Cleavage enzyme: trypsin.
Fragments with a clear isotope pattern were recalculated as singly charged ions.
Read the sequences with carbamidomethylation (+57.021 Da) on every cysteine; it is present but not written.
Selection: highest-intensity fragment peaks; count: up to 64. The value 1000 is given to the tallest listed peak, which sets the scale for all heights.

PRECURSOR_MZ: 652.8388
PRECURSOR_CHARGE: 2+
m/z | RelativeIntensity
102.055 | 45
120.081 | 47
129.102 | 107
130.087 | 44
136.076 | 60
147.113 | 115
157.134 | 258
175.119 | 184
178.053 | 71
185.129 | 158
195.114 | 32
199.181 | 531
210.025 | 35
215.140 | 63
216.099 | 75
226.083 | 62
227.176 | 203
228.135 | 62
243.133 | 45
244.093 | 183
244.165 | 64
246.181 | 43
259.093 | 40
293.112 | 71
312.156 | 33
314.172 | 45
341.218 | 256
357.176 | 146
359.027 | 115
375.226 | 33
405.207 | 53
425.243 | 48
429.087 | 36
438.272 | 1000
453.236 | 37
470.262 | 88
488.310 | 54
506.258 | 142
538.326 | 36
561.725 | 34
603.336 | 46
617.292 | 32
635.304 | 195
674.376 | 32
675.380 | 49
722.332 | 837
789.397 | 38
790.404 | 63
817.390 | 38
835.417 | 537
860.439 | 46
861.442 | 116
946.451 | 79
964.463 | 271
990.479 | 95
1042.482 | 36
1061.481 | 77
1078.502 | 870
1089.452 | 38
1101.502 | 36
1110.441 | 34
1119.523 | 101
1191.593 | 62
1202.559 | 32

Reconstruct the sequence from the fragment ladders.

The neutral mass calculated from the precursor m/z 652.8388 and charge 2+ is 1303.663 Da.

From the C-terminus, the y series, with water plus one proton (19.018) as its origin:
y1 175.119: +156.101 = R
y3 405.207: +230.088 = perhaps E + T (order unknown)
y4 506.258: +101.051 = T
y5 635.304: +129.046 = E
y6 722.332: +87.028 = S
y7 835.417: +113.085 = L/I
y8 964.463: +129.046 = E
y9 1078.502: +114.039 = N
y10 1191.593: +113.091 = L/I
Remaining mass between the last y ion and MH+: 113.08 = L/I

b ions in order from the N-terminus, measured from a proton (1.007):
b2 227.176: +226.169 = a gap consistent with L/I + L/I
b3 341.218: +114.042 = N
b4 470.262: +129.044 = E

These singly charged ions give only part of the sequence: LLNELSET(230.088 Da)R. I and L are not distinguished.

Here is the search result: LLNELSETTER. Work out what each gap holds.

230.088: TE, 230.090 by calculation
The peptide's calculated mass is 1303.662 Da.

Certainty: 99%
Fragment ions: y1 (175.119), y3 (405.207), y4 (506.258), y5 (635.304), y6 (722.332), y7 (835.417), y8 (964.463), y9 (1078.502), y10 (1191.593), b2 (227.176), b3 (341.218), b4 (470.262), y5-18 (617.292), y8-18 (946.451), y9-17 (1061.481), b4-17 (453.236), a2 (199.181), int(EL-28) (215.140), int(NE-28) (216.099), int(NE-18) (226.083), int(LN) (228.135), int(EL) (243.133), int(NE) (244.093), int(LNE) (357.176), imm. E (102.055)